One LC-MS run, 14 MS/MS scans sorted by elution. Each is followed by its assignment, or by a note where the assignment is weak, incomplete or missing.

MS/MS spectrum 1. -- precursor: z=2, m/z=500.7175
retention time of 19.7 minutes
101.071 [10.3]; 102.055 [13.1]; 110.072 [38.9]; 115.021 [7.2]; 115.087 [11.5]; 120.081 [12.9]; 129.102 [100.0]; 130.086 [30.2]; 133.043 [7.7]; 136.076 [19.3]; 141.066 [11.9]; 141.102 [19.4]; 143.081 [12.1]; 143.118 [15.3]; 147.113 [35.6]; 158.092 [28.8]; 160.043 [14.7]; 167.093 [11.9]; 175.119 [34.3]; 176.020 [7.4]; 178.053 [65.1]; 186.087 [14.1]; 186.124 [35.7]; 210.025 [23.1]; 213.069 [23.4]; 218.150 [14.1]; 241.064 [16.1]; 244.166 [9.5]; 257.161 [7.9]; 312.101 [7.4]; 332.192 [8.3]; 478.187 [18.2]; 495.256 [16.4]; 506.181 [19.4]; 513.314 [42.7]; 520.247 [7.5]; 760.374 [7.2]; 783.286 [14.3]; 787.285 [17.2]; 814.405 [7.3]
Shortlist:
- C[+39.9949]PAGHYNAK, 75%
What each peak is: 129.10 [y1-H2O], 110.07 [imm H], 147.11 [y1], 130.09 [y1-NH3], 213.07 [a2], 506.18 [b5], 136.08 [imm Y], 478.19 [a5], 495.26 [y4], 241.06 [b2], 783.29 [b7], 218.15 [y2], 332.19 [y3], 312.10 [b3], 760.37 [y7]

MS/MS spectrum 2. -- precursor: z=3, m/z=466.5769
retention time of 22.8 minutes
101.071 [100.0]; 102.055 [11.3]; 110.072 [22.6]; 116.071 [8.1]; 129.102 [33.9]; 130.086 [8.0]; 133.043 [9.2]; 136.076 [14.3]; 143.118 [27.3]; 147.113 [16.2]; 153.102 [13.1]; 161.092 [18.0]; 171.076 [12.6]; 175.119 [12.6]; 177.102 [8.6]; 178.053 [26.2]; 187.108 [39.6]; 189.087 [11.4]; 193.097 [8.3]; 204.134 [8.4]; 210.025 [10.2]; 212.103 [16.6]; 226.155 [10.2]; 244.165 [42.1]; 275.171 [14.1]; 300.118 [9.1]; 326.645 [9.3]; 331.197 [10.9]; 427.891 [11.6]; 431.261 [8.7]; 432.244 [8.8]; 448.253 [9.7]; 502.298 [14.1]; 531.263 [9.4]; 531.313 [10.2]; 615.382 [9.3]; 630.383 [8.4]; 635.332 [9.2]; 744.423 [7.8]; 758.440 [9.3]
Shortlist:
- [+57.0215]-APNYHQVVTSPK, 90%
What each peak is: 101.07 [a1], 244.17 [y2], 129.10 [y1-H2O], 110.07 [imm H], 161.09 [internal-TS-CO], 212.10 [internal-PN], 147.11 [y1], 136.08 [imm Y], 171.08 [internal-TS-H2O], 189.09 [internal-TS], 331.20 [y3], 226.16 [y2-H2O], 531.31 [y5], 448.25 [y8(2+)], 758.44 [y7], 635.33 [y11(2+)], 432.24 [y4], 630.38 [y6], 130.09 [y1-NH3]

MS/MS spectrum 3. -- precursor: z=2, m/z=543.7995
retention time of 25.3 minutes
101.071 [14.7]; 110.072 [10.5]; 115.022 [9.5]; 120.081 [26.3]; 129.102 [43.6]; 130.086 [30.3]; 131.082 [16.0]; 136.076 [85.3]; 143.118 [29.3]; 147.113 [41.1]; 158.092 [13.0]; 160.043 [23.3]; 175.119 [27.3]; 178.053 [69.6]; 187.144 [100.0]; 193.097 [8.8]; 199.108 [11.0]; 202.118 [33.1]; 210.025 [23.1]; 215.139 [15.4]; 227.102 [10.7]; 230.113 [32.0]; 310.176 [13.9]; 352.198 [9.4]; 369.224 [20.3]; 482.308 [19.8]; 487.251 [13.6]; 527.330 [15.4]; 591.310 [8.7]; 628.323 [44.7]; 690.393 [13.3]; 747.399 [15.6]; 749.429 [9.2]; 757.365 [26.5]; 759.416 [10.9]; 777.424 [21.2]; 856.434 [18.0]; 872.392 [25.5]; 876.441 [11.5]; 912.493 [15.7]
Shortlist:
- [+57.0215]-RVTIYSYK, 55%
What each peak is: 136.08 [imm Y], 129.10 [y1-H2O], 147.11 [y1], 130.09 [y1-NH3], 777.42 [b6], 527.33 [b4], 310.18 [y2], 690.39 [b5], 759.42 [b6-H2O], 749.43 [a6]

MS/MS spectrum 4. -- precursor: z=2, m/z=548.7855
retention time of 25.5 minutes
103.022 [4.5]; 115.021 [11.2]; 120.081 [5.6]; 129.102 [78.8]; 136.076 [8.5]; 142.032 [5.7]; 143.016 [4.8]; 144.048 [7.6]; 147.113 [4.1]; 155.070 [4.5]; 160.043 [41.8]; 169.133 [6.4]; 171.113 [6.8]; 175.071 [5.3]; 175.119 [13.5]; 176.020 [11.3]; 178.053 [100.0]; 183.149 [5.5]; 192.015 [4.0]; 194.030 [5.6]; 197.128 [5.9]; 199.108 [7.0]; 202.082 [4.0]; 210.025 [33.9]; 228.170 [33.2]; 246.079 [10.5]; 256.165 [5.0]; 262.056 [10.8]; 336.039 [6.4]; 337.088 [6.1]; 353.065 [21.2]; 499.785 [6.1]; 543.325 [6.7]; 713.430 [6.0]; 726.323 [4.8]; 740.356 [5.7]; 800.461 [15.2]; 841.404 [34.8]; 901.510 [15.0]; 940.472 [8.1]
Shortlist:
- [+57.0215]-VVTSTFTER, 70%
What each peak is: 129.10 [a1], 841.40 [y7], 228.17 [a2], 175.12 [y1], 940.47 [y8], 740.36 [y6], 120.08 [imm F], 256.17 [b2]

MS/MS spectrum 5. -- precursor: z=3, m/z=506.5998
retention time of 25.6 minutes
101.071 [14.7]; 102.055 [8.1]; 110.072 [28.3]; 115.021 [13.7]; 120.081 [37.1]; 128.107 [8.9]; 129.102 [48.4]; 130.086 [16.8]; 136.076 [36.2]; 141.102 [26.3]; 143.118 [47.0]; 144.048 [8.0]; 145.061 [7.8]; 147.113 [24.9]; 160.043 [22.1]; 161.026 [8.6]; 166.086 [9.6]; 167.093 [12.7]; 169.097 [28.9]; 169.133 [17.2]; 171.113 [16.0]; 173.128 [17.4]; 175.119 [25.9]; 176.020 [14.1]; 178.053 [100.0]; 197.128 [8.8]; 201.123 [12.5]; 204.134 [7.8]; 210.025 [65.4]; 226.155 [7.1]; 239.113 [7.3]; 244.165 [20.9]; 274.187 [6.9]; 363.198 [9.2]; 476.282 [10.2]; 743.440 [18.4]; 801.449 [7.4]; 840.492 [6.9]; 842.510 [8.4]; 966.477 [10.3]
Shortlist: unassigned

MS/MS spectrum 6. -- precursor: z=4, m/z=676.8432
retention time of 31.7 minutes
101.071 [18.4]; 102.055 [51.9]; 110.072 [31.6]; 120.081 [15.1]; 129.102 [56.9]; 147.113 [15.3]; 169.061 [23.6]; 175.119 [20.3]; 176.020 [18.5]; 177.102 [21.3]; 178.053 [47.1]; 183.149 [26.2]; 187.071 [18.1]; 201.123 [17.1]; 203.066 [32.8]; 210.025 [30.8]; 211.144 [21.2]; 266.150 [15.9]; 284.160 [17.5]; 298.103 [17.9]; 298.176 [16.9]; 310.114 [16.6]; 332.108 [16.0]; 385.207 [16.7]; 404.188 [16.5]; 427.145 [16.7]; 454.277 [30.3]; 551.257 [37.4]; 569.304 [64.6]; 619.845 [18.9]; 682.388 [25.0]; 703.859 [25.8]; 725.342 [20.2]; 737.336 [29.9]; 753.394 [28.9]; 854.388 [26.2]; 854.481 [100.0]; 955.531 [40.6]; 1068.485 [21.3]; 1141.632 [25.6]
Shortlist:
- EGEEAKVEVDLVNRDPNQLN[+0.9840]GHLK, 90%
What each peak is: 569.30 [y5], 129.10 [y1-H2O], 102.06 [a1], 110.07 [imm H], 454.28 [y4], 753.39 [y13(2+)], 854.39 [b8-H2O], 703.86 [y12(2+)], 682.39 [y6], 169.06 [b2-H2O], 1068.49 [b10-H2O], 725.34 [b7-H2O], 101.07 [imm Q], 187.07 [b2], 298.10 [b3-H2O], 427.15 [b4-H2O], 310.11 [internal-N[+0.9840]GH], 147.11 [y1]

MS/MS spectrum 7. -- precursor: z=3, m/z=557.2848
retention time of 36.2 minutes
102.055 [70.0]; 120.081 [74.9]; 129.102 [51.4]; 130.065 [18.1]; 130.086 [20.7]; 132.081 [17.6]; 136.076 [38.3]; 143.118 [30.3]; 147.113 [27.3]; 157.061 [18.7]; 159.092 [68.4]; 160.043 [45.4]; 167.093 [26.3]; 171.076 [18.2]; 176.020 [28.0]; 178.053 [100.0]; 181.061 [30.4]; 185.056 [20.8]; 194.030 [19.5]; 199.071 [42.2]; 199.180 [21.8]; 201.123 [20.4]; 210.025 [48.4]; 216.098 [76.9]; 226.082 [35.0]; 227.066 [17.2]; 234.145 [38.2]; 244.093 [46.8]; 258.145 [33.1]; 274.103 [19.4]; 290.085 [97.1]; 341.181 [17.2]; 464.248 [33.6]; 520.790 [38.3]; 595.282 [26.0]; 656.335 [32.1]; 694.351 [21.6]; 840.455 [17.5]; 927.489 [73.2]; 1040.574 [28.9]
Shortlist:
- NEESGLISALH[+57.0215]EVSK, 65%
- NEESGLISALHE[+57.0215]VSK, 5%
These differ only in where the modification sits.
What each peak is under the best match: 216.10 [a2], 927.49 [y8], 102.06 [imm E], 129.10 [y1-H2O], 244.09 [b2], 520.79 [y9(2+)], 234.15 [y2], 226.08 [b2-H2O], 464.25 [y8(2+)], 258.15 [internal-SGL], 656.34 [y5], 1040.57 [y9], 147.11 [y1], 130.09 [y1-NH3], 274.10 [internal-ESG], 840.46 [y7], 227.07 [b2-NH3]

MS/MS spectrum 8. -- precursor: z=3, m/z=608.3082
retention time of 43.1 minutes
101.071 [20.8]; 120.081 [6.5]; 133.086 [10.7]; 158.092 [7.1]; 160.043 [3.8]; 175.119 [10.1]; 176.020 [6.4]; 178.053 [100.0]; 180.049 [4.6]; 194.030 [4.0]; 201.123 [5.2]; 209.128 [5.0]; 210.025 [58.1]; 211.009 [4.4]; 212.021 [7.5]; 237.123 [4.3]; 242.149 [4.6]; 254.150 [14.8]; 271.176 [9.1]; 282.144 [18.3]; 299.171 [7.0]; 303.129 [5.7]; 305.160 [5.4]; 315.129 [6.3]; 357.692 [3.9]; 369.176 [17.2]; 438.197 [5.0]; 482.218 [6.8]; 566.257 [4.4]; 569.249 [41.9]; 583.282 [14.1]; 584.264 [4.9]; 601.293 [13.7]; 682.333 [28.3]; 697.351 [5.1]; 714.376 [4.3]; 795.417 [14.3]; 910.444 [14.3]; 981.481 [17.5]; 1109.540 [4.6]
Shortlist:
- [+57.0215]-QISSQIQADLISC[+57.0215]FR, 50%
What each peak is: 569.25 [y4], 682.33 [y5], 101.07 [imm Q], 282.14 [b2-NH3], 981.48 [y8], 369.18 [b3-NH3], 795.42 [y6], 910.44 [y7], 583.28 [b5-H2O], 601.29 [b5], 175.12 [y1], 271.18 [a2], 158.09 [a1], 299.17 [b2], 482.22 [y3], 120.08 [imm F], 315.13 [internal-QAD], 303.13 [internal-SSQ], 305.16 [y2-NH3], 201.12 [internal-IS], 697.35 [b6-NH3], 584.26 [b5-NH3], 1109.54 [y9], 242.15 [internal-QI], 714.38 [b6]

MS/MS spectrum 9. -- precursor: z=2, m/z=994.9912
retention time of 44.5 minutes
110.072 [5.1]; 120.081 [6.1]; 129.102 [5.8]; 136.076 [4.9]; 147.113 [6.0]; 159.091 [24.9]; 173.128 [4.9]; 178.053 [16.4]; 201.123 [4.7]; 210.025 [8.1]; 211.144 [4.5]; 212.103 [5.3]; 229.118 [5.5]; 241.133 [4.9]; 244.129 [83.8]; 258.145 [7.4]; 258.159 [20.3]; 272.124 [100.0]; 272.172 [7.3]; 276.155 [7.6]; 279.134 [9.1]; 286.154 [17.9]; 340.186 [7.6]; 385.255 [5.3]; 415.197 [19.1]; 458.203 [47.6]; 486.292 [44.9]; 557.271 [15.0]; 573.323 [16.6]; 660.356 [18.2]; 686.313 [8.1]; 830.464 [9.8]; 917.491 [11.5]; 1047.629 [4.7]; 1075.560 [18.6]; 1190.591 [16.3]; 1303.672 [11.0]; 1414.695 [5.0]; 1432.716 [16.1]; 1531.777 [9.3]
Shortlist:
- [+57.0215]-DVWVELDGTSGLSSPLEK, 70%
What each peak is: 272.12 [b2], 244.13 [a2], 458.20 [b3], 486.29 [y4], 159.09 [imm W], 258.16 [internal-VW-CO], 415.20 [internal-WVE], 1075.56 [y11], 660.36 [y6], 286.15 [internal-VW], 573.32 [y5], 1190.59 [y12], 1432.72 [y14], 557.27 [b4], 917.49 [y9], 1303.67 [y13], 830.46 [y8], 1531.78 [y15], 686.31 [b5], 340.19 [internal-PLE], 276.16 [y2], 258.15 [y2-H2O], 147.11 [y1], 129.10 [y1-H2O], 229.12 [internal-VE], 1414.70 [y14-H2O], 173.13 [internal-LS-CO], 201.12 [internal-LS], 211.14 [internal-PL]

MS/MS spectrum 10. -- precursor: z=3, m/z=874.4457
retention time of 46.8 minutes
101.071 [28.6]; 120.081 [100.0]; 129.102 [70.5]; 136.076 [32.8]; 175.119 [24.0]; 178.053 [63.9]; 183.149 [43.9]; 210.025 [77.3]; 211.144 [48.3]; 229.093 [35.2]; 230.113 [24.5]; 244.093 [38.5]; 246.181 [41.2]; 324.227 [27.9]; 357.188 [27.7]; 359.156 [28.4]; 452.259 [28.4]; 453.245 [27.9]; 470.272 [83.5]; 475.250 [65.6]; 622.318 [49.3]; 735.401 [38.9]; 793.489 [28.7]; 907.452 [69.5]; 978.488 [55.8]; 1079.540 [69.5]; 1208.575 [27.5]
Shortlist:
- NNKLPLINEFTQETAGDIFGGDVK at M+1, 98%
What each peak is: 120.08 [imm F], 470.27 [b4], 129.10 [y1-H2O], 907.45 [y9], 1079.54 [y11], 475.25 [y5], 978.49 [y10], 622.32 [y6], 211.14 [internal-LP], 183.15 [internal-LP-CO], 246.18 [y2], 735.40 [y7], 244.09 [internal-NE], 229.09 [b2], 793.49 [b7], 101.07 [imm Q], 452.26 [b4-H2O], 359.16 [internal-TQE], 453.25 [b4-NH3], 324.23 [internal-LPL], 357.19 [b3], 1208.58 [y12], 230.11 [internal-TQ]

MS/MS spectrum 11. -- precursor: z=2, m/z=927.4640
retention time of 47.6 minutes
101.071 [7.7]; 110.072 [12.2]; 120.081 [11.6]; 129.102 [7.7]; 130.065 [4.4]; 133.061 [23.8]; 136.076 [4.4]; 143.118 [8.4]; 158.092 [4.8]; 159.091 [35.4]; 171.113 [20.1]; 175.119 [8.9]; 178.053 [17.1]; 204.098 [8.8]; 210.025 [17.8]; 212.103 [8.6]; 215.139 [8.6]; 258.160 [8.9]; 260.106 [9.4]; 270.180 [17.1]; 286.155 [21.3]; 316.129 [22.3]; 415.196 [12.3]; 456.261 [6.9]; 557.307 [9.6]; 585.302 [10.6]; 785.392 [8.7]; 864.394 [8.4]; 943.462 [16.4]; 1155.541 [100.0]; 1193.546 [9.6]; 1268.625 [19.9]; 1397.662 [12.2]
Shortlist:
- GIVWELPDSAFAASSFR at M+1, 99%
What each peak is: 1155.54 [y11], 159.09 [imm W], 316.13 [internal-WE], 286.16 [internal-VW], 171.11 [b2], 1268.63 [y12], 270.18 [b3], 943.46 [y9], 415.20 [internal-VWE], 1397.66 [y13], 120.08 [imm F], 585.30 [b5], 557.31 [a5], 258.16 [internal-VW-CO], 175.12 [y1], 785.39 [y7], 143.12 [a2], 456.26 [b4], 158.09 [y1-NH3]

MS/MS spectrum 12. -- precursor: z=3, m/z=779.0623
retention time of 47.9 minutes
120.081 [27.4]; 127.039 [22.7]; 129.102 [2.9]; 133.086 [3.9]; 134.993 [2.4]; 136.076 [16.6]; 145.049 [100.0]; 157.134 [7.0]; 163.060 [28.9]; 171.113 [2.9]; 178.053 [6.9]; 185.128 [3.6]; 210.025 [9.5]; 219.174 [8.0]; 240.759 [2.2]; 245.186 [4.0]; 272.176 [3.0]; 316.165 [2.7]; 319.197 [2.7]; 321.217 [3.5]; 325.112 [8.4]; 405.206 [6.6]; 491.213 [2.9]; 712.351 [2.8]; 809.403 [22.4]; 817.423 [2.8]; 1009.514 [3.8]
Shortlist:
- ALFDLQNNYFVSIPTYEATK at M+1, 90%
What each peak is: 120.08 [imm F], 809.40 [y7], 136.08 [imm Y], 157.13 [a2], 405.21 [y7(2+)], 1009.51 [y9], 185.13 [b2], 129.10 [y1-H2O], 491.21 [internal-PTYE], 712.35 [y6], 319.20 [y3]

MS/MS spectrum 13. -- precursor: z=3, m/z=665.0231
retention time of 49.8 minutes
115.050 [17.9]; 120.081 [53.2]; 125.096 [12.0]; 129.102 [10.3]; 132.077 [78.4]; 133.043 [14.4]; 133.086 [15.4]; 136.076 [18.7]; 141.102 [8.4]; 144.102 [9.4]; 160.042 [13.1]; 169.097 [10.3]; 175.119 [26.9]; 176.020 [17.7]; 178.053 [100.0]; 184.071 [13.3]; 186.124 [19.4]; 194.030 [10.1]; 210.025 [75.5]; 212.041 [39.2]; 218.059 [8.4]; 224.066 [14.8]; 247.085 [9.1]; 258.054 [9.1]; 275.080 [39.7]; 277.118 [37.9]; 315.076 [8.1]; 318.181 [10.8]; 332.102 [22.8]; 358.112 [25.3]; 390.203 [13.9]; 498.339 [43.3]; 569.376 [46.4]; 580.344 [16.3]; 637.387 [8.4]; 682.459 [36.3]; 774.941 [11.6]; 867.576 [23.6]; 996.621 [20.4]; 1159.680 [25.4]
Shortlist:
- NC[+57.0215]GLFELYEK[+57.0215]LAPIIR, 75%
What each peak is: 120.08 [imm F], 569.38 [y5], 498.34 [y4], 275.08 [b2], 277.12 [internal-FE], 682.46 [y6], 175.12 [y1], 1159.68 [y9], 867.58 [y7], 332.10 [b3], 996.62 [y8], 136.08 [imm Y], 580.34 [y9(2+)], 133.04 [imm C(cam)], 390.20 [internal-LFE], 774.94 [y12(2+)], 318.18 [internal-GLF], 169.10 [internal-AP], 247.09 [a2], 258.05 [b2-NH3], 141.10 [internal-AP-CO], 218.06 [internal-C[+57.0215]G], 315.08 [b3-NH3]

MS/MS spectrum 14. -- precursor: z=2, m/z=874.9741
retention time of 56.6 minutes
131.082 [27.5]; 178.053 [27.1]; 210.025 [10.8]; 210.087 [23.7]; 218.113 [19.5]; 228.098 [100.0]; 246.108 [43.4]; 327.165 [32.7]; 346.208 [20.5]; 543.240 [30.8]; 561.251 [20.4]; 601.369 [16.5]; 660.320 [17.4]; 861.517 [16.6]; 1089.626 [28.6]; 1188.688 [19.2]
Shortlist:
- [+57.0215]-TSVSEVLDFLALAAAGK, 40%
What each peak is: 228.10 [b2-H2O], 246.11 [b2], 327.17 [b3-H2O], 543.24 [b5-H2O], 1089.63 [y11], 131.08 [a1], 346.21 [y4], 561.25 [b5], 218.11 [a2], 1188.69 [y12], 660.32 [b6], 861.52 [y9], 601.37 [y7]

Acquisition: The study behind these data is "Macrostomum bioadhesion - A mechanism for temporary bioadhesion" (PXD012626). The sample material stems from Macrostomum lignano. Conditions of this sample: strain: DV1; material: adhesive footprints. Enzyme used for proteolysis: trypsin. The measurements used Q Exactive as the mass spectrometer and HCD for fragmentation.